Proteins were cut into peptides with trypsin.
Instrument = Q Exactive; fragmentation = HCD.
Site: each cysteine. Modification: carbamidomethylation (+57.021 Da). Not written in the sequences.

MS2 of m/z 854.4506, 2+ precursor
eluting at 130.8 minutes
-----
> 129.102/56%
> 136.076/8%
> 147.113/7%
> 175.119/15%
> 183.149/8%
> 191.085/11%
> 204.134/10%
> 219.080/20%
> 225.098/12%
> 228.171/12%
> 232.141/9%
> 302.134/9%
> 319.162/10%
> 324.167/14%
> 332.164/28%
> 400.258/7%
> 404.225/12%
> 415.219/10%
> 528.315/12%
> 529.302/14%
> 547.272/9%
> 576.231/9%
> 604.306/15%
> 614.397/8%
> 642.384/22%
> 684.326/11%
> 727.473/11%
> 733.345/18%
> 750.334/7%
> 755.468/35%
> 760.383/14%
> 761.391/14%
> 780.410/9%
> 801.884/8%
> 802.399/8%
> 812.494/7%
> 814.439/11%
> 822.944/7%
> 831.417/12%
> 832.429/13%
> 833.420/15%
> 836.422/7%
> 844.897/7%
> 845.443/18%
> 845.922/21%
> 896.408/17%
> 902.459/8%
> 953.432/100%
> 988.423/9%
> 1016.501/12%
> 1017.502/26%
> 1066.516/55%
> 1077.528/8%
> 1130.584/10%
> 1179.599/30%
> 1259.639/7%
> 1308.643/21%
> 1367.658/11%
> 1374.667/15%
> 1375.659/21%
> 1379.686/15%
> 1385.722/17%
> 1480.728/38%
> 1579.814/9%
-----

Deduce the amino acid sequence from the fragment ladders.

A precursor at m/z 854.4506 with charge 2+ means a neutral mass of 1706.887 Da.

y series read C-terminus first; origin at water plus a proton (19.018):
y1 175.119: +156.101 = R
y2 232.141: +57.022 = G
y4 404.225: +172.084 = possibly A + T
y6 604.306: +200.081 = possibly A + E
y7 733.345: +129.039 = E
y8 896.408: +163.063 = Y
y9 953.432: +57.024 = G
y10 1066.516: +113.084 = L/I
y11 1179.599: +113.083 = L/I
y12 1308.643: +129.044 = E
y13 1379.686: +71.043 = A
y14 1480.728: +101.042 = T
y15 1579.814: +99.086 = V
From: last y ion; to: whole peptide (MH+); difference: 128.08 = K

b series | from N-terminus | start H+ (1.007):
b2 228.171: +227.164 = possibly K + V
b4 400.258: +172.087 = possibly A + T
b5 529.302: +129.044 = E
b6 642.384: +113.082 = L/I
b7 755.468: +113.084 = L/I
b8 812.494: +57.026 = G

So far the sequence reads KVTAELLGYE{200.081}{172.084}GR, with masses in place of the unread parts. Mass does not tell L from I, so L stands for either.

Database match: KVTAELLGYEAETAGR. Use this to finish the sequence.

200.081: AE, 200.080 by calculation
172.084: TA, 172.085 by calculation
The whole peptide comes to 1706.884 Da, against 1706.887 measured.

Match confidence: 0.99
Fragment annotation:
- 136.076: Y immonium
- 175.119: y1
- 228.171: b2
- 232.141: y2
- 302.134: internal-TAE
- 400.258: b4
- 404.225: y4
- 415.219: internal-TAEL
- 529.302: b5
- 604.306: y6
- 642.384: b6
- 727.473: a7
- 733.345: y7
- 755.468: b7
- 812.494: b8
- 845.443: precursor-H2O++
- 896.408: y8
- 953.432: y9
- 1066.516: y10
- 1179.599: y11
- 1308.643: y12
- 1379.686: y13
- 1480.728: y14
- 1579.814: y15
Apparently also in the isolation window: M(+15.99)AIDEINAAGGVEVDGK/2 at m/z 852.91, with y1 147.113, y2 204.134, b2 219.080, y3 319.162, b3 332.164, y5 547.272, b5 576.231, y8 760.383, y9 831.417, y10 902.459, y11 1016.501